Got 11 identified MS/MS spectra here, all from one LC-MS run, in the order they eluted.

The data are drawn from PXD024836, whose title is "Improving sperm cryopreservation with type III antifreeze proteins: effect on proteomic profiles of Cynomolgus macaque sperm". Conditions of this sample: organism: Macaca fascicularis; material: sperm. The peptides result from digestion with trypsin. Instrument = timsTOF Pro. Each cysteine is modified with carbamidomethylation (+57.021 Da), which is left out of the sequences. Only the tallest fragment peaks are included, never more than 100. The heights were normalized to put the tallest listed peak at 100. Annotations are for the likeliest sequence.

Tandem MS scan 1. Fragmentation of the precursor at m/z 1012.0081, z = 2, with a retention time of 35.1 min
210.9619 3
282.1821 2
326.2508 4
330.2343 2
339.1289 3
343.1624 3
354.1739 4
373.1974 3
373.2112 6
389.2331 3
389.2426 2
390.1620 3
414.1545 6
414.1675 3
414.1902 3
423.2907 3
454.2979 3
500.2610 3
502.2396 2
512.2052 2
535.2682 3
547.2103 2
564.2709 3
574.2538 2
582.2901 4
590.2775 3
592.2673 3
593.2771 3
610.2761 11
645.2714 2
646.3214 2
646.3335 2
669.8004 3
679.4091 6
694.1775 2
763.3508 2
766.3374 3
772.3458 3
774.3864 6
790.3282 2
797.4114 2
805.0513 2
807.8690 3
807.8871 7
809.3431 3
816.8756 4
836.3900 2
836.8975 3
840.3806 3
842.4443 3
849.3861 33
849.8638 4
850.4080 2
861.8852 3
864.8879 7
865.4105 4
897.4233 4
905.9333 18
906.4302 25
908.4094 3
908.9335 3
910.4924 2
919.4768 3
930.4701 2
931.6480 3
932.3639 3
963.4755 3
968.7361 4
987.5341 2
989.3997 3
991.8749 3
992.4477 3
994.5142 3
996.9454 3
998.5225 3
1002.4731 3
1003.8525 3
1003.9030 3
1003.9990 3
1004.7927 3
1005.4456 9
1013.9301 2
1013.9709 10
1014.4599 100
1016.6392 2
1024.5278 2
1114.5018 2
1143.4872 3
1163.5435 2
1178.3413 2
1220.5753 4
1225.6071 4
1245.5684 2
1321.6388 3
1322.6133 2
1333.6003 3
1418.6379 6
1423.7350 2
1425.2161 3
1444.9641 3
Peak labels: 373.21 (y3), 502.24 (y4), 500.26 (y9++), 1114.50 (y10), 849.39 (y16++), 905.93 (y17++), 423.29 (b4), 679.41 (b7), 1024.53 (b10), 1321.64 (b13), 840.38 (y16-H2O++), 897.42 (y17-NH3++), 906.43 (y17++ isotope)
Peptide call: VILPAGQTEDAEPISEPEK
Match confidence: highly likely, 90%
Chemical formula: C88H143N21O33; Stretches of unproven order: V1-I2, A5-Q7, T8-E9, A11-P13, I14-S15, P17-K19

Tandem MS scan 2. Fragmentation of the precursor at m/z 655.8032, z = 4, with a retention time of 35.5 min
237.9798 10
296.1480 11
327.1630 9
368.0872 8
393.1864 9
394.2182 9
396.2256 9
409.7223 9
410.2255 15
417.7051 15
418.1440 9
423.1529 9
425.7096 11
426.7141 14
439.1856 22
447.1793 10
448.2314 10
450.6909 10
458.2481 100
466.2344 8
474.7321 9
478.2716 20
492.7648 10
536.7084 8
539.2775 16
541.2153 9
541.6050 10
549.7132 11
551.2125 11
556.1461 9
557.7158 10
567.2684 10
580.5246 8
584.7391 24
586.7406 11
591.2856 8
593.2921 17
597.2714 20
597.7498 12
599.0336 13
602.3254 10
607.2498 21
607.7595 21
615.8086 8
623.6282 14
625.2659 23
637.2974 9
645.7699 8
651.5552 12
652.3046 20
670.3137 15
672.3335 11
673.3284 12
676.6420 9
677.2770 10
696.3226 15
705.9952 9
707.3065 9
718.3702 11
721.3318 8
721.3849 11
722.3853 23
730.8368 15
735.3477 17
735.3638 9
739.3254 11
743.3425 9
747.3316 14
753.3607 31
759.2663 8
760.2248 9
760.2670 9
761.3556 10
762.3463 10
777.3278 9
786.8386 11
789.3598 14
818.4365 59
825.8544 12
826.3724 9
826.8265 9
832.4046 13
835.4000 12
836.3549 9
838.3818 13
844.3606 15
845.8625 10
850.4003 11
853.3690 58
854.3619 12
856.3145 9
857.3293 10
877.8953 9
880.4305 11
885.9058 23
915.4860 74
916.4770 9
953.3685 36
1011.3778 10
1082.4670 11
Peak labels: 593.29 (y5), 721.38 (y6), 818.44 (y7), 409.72 (y7++), 915.49 (y8), 458.25 (y8++), 885.91 (y15++), 580.52 (y19++++), 439.19 (b4), 625.27 (b5), 753.36 (b6), 425.71 (b7++), 853.37 (b14++), 676.64 (b17+++), 607.25 (b5-H2O), 735.35 (b6-H2O), 832.40 (b7-H2O), 721.33 (b12-H2O++), 844.36 (b14-H2O++), 597.27 (a5), 651.56 (prec-NH3++++), 539.28 (int. PPKDT), 670.31 (int. PPKDTM), 672.33 (int. PKDTMV), 707.31 (int. PPPWND), 759.27 (int. PWNDMD)
Peptide call: ETAHWKPPPWNDMDPPKDTMVK
Match confidence: highly likely, 90%
Chemical formula: C118H174N30O34S2; Stretches of unproven order: E1-A3, P8-D14, D18-K22

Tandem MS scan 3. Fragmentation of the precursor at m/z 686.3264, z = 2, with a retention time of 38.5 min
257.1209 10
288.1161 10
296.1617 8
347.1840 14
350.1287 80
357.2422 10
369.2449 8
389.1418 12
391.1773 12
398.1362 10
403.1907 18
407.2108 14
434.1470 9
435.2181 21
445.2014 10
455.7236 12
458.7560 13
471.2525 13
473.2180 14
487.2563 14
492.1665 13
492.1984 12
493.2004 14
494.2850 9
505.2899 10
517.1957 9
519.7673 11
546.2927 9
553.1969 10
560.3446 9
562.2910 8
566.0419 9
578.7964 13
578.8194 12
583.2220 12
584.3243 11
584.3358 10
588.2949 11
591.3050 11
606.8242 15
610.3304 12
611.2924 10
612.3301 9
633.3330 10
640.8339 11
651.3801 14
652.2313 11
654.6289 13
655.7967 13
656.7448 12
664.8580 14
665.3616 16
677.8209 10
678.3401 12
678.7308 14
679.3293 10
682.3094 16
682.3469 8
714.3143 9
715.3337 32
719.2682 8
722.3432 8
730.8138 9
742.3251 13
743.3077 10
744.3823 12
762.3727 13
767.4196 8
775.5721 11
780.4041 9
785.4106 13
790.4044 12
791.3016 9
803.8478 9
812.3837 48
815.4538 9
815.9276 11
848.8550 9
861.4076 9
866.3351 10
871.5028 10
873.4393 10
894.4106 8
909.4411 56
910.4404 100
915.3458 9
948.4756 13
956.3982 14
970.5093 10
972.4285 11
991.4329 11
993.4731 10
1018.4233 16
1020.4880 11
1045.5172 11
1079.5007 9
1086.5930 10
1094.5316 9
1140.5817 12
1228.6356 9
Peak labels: 715.33 (y6), 812.38 (y7), 909.44 (y8), 350.13 (b3), 445.20 (b4-H2O), 1079.50 (b10-NH3), 677.82 (prec-NH3++)
Peptide call: SFDIPPPPMNEK
Match confidence: highly likely, 90%
Chemical formula: C62H94N14O19S; Stretches of unproven order: S1-D3, P7-K12

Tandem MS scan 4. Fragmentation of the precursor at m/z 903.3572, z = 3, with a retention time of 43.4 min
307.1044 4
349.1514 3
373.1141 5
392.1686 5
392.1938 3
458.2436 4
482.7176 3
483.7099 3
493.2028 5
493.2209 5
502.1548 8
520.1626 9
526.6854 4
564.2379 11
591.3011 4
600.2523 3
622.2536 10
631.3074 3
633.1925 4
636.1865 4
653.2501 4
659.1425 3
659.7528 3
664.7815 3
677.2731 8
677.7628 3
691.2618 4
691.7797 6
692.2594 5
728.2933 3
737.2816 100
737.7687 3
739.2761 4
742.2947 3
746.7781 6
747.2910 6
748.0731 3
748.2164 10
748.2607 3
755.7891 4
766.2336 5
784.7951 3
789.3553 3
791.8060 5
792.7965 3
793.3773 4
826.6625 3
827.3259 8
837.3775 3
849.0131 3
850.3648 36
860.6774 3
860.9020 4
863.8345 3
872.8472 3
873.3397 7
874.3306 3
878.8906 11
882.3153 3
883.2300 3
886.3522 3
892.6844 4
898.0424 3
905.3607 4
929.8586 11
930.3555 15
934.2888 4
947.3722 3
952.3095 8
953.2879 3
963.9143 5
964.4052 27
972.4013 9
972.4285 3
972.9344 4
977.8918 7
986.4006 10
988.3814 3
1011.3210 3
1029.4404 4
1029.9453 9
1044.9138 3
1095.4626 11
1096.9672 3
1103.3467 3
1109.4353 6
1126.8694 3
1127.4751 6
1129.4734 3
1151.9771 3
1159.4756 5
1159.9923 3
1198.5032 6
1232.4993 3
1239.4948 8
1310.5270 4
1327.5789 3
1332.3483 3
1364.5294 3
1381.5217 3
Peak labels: 392.17 (y3), 493.22 (y4), 622.25 (y5), 737.28 (y6), 850.36 (y7), 964.41 (y8), 1127.48 (y9), 564.24 (y9++), 1198.50 (y10), 878.89 (y15++), 1029.44 (y17++), 1159.48 (y19++), 1239.49 (y20++), 826.66 (y20+++), 520.16 (b4), 766.23 (b6), 952.31 (b7), 1381.52 (b11), 691.26 (b11++), 755.79 (b12++), 872.85 (b14++), 929.86 (b15++), 986.40 (b16++), 947.37 (y8-NH3), 1310.53 (y11-NH3), 373.11 (b3-H2O), 502.15 (b4-H2O), 633.19 (b5-H2O), 748.22 (b6-H2O), 934.29 (b7-H2O), 746.78 (b12-H2O++), 863.83 (b14-H2O++), 977.89 (b16-NH3++), 930.36 (b15++ isotope), 1029.95 (y17++ isotope)
Peptide call: ETCEMDWSDKVEAYNIDETCGR
Match confidence: almost certain, 99%
Chemical formula: C110H166N30O44S3; Stretches of unproven order: E1-T2, S8-V11, C20-R22

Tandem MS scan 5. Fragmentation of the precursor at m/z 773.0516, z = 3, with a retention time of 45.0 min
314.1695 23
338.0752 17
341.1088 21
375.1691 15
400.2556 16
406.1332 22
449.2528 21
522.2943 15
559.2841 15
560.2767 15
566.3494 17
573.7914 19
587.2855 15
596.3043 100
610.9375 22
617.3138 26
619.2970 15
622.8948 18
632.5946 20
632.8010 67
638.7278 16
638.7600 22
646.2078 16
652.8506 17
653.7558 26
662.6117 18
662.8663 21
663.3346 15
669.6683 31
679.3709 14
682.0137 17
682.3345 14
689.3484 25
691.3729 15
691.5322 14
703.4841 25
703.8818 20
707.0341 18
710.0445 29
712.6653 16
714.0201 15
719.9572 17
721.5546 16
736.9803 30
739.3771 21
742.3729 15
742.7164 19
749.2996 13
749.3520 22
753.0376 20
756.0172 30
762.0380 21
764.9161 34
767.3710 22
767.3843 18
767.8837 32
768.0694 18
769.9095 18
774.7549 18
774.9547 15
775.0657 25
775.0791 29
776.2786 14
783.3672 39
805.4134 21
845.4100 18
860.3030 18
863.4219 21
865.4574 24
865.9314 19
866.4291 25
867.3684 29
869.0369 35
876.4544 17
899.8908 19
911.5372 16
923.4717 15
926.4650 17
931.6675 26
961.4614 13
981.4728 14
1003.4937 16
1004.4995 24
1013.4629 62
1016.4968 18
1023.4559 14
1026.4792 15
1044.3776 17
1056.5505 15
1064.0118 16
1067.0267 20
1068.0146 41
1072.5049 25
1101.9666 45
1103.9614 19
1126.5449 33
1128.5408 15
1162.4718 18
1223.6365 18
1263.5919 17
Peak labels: 522.29 (y4), 682.33 (y5), 783.37 (y6), 1013.46 (y8), 1126.54 (y9), 1263.59 (y10), 865.93 (y14++), 1067.03 (y17++), 314.17 (b3), 587.29 (b5), 596.30 (b10++), 652.85 (b11++), 767.88 (b13++), 923.47 (b8-H2O), 981.47 (b17-H2O++), 559.28 (a5), 767.38 (prec-NH3+++), 866.43 (y14++ isotope)
Peptide call: ALECLKEPLHITETCLAYR
Match confidence: almost certain, 99%
Chemical formula: C101H165N27O31S2; Stretches of unproven order: A1-L2, C4-L5, K6-L9, T12-E13, L16-R19

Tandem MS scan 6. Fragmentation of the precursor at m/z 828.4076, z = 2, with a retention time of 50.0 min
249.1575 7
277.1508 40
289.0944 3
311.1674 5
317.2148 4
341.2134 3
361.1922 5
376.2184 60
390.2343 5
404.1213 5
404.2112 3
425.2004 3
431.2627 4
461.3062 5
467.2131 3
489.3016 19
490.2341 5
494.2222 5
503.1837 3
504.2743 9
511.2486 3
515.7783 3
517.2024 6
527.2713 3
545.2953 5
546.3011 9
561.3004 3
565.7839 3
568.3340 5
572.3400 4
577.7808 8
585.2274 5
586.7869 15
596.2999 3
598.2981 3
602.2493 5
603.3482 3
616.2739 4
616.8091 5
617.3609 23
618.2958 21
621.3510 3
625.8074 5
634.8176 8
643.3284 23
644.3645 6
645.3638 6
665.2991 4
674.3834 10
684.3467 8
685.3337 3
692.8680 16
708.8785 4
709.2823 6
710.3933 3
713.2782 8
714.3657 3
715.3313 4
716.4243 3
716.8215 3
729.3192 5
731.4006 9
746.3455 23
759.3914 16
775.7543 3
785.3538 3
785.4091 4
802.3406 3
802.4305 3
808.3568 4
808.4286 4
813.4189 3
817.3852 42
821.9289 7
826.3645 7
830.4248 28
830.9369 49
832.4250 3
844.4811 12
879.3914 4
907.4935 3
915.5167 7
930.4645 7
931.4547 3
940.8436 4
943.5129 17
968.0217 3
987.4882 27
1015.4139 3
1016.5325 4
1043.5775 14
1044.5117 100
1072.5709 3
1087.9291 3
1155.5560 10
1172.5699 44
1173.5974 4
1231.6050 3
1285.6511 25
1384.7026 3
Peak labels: 317.21 (y3), 431.26 (y4), 545.30 (y5), 644.36 (y6), 759.39 (y7), 830.42 (y8), 943.51 (y9), 1231.61 (y11), 425.20 (b4), 585.23 (b5), 713.28 (b6), 826.36 (b7), 665.30 (y12-NH3++), 808.36 (b7-H2O), 879.39 (b8-H2O)
Peptide call: (pyro)-QVVDCQLADVNNIGK
Match confidence: highly likely, 90%
Chemical formula: C69H114N20O25S; Stretches of unproven order: Q1-D4, I13-K15

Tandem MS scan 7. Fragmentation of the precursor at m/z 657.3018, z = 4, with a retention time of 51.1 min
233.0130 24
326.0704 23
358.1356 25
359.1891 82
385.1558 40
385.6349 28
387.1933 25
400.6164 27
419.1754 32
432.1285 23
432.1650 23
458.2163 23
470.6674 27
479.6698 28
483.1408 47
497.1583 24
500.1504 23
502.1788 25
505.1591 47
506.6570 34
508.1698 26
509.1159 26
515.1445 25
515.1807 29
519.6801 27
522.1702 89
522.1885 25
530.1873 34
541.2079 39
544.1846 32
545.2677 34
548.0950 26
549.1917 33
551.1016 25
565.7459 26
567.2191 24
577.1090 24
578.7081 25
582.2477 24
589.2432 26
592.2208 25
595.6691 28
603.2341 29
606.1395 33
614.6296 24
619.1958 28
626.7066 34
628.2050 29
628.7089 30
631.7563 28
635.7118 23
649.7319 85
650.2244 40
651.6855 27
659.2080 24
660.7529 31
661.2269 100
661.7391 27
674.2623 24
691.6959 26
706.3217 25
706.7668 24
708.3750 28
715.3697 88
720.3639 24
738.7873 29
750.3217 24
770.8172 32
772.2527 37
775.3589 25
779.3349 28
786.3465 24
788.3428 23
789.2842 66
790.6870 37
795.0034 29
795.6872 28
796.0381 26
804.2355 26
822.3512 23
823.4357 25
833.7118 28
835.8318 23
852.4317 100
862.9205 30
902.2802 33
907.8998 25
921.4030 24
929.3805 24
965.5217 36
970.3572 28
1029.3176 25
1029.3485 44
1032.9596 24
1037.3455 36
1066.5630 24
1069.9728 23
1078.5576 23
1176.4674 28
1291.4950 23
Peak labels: 359.19 (y3), 545.27 (y4), 715.37 (y6), 852.43 (y7), 965.52 (y8), 1066.56 (y9), 862.92 (y14++), 795.69 (y19+++), 1069.97 (y17-NH3++), 822.35 (b13-H2O++), 1032.96 (b17-NH3++)
Peptide call: IQNDCRDPPDYWTIHGLWPDK
Match confidence: highly likely, 90%
Chemical formula: C118H168N32O35S; Stretches of unproven order: I1-Q2, N3-D7, P8-W12, G16-L17, P19-K21

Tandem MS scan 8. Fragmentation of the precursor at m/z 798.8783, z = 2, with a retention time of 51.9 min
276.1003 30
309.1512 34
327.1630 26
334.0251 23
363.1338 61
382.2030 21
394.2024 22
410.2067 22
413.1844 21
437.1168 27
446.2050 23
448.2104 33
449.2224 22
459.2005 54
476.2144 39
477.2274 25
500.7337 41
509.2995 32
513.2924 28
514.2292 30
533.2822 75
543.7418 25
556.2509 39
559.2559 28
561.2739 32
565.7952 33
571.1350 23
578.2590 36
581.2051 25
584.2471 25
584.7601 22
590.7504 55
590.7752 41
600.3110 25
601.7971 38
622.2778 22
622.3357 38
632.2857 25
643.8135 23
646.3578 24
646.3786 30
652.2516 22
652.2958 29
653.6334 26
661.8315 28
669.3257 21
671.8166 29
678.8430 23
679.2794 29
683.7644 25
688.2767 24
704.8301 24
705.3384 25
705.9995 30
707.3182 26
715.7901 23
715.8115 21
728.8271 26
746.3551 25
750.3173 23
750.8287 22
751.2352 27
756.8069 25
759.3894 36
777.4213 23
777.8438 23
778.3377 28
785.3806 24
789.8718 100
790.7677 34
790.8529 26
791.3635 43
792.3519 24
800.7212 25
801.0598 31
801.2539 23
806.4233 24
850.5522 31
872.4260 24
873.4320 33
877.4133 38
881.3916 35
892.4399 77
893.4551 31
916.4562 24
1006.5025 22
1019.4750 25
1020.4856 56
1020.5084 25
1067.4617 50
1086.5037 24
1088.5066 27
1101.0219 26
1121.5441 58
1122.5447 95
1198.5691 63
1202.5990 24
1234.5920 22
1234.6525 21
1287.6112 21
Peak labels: 646.38 (y6), 777.42 (y7), 892.44 (y8), 1020.51 (y9), 1121.54 (y10), 561.27 (y10++), 1234.65 (y11), 276.10 (b3), 363.13 (b4), 476.21 (b5), 746.36 (y14-H2O++), 559.26 (b6-H2O), 789.87 (prec-H2O++)
Peptide call: SGMSLTQDMLSGELK
Match confidence: almost certain, 99%
Chemical formula: C65H113N17O25S2; Stretches of unproven order: S1-M3, L10-K15

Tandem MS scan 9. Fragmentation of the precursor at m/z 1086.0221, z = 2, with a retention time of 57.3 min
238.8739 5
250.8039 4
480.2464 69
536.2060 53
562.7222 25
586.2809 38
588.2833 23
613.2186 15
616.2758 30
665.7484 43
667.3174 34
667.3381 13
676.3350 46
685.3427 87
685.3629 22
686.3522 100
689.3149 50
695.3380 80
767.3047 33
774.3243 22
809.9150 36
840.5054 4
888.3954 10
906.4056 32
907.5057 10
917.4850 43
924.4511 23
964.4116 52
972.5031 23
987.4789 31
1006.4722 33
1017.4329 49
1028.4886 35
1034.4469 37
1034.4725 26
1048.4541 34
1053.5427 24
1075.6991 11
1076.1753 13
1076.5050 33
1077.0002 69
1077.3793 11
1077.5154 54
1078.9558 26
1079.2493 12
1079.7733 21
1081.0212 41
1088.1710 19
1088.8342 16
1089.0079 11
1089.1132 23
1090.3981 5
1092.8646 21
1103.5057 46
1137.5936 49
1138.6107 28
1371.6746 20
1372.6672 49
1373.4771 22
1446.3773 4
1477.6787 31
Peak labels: 480.25 (y4), 695.34 (y6), 1137.59 (y10), 1371.67 (y12), 686.35 (y12++), 586.28 (b5), 685.34 (b6), 1034.47 (b9), 667.34 (b6-H2O), 1017.43 (b9-NH3), 1006.47 (a9), 1077.52 (prec-NH3++)
Peptide call: LSQEQVDSFTLDINTAYAR
Match confidence: highly likely, 90%
Chemical formula: C94H147N25O34; Stretches of unproven order: L1-Q5, S8-F9, T10-I13, N14-T15, A16-R19

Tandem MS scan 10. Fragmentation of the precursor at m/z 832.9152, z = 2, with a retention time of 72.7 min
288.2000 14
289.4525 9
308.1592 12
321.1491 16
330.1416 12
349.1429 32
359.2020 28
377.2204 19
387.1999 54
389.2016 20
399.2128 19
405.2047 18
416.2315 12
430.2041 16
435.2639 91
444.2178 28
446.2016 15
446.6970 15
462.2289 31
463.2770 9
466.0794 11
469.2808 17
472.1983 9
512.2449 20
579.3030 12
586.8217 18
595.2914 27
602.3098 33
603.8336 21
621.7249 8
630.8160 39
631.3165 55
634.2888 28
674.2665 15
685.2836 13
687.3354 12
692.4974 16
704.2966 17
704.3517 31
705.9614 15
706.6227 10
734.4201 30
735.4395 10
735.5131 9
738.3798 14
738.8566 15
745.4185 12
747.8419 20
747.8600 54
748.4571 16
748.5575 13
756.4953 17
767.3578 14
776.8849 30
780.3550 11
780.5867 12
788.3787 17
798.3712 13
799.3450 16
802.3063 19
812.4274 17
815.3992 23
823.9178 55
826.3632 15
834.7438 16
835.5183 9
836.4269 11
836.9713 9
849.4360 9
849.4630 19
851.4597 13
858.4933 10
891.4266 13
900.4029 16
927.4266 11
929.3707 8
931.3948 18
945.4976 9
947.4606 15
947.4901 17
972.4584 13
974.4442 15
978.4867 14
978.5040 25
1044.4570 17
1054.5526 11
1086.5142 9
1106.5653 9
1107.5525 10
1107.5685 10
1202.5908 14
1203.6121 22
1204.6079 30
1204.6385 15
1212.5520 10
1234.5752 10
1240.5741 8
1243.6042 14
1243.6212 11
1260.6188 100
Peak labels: 288.20 (y2), 435.26 (y3), 734.42 (y5), 849.46 (y6), 978.50 (y7), 1106.57 (y8), 1203.61 (y9), 602.31 (y9++), 1260.62 (y10), 630.82 (y10++), 704.35 (y11++), 747.86 (y12++), 405.20 (b4), 462.23 (b5), 687.34 (b7), 931.39 (b9), 1243.60 (y10-NH3), 738.86 (y12-H2O++), 767.36 (y13-H2O++), 387.20 (b4-H2O), 444.22 (b5-H2O), 798.37 (b8-H2O), 799.35 (b8-NH3), 1212.55 (b11-H2O), 823.92 (prec-H2O++), 430.20 (int. FGPQ), 631.32 (y10++ isotope), 1107.57 (y8 isotope), 1204.61 (y9 isotope)
Peptide call: IGSFGPQEDWLFLR
Match confidence: almost certain, 99%
Chemical formula: C79H113N19O21; Stretches of unproven order: I1-G2, W10-L11, L13-R14

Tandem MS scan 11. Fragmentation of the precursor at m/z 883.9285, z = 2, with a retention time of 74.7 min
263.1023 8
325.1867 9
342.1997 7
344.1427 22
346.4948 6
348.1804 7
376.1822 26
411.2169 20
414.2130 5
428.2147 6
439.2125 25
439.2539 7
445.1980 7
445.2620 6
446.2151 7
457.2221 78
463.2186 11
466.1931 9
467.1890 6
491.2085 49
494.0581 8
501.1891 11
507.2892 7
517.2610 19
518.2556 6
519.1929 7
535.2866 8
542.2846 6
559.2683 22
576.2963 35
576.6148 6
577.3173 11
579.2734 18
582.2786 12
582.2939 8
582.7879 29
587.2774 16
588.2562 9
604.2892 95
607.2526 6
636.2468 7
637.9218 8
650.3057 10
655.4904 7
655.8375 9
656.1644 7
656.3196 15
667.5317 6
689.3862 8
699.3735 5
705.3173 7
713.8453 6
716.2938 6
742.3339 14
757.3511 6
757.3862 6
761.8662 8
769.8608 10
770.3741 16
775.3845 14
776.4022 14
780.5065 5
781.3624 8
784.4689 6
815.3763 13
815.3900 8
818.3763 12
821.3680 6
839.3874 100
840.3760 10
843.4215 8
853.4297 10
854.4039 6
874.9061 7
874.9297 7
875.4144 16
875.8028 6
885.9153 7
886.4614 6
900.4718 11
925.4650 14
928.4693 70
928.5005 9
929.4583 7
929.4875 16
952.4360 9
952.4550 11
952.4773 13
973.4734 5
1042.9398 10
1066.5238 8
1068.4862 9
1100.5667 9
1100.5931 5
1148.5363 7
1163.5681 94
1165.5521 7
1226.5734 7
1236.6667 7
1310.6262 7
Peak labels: 466.19 (y4), 579.27 (y5), 742.33 (y6), 839.39 (y7), 952.48 (y8), 1066.52 (y9), 1163.57 (y10), 582.29 (y10++), 1310.63 (y11), 655.84 (y11++), 769.86 (y13++), 342.20 (b3), 457.22 (b4), 604.29 (b5), 815.39 (b7), 928.47 (b8), 821.37 (y7-H2O), 818.38 (y14-H2O++), 439.21 (b4-H2O), 576.30 (a5), 900.47 (a8), 874.93 (prec-H2O++), 875.41 (prec-NH3++), 263.10 (int. DF), 325.19 (int. PNL), 344.14 (int. DLD), 376.18 (int. LDF), 491.21 (int. DLDF)
Peptide call: LDLDFPNLPYLM(ox)DGK
Match confidence: almost certain, 99%
Chemical formula: C81H123N17O25S; Stretches of unproven order: L1-D2, M12-K15